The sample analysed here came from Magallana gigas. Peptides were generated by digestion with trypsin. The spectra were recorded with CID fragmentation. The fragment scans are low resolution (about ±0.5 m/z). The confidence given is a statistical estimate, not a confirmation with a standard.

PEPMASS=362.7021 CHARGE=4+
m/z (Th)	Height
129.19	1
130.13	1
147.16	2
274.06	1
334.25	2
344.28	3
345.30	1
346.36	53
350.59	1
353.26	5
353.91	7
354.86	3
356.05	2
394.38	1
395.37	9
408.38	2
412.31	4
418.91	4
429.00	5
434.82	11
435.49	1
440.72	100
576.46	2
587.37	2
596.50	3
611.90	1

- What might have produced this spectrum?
  KPADAEKYRLEK
Chance of being right: 0.99

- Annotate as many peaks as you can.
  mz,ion
440.72,y11^3+
346.36,y8^3+
434.82,b11^3+ or y11-H2O^3+
395.37,b4-NH3
418.91,y6^2+
412.31,b4
408.38,y10^3+
147.16,y1

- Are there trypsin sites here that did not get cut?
  2, namely after K7 and R9.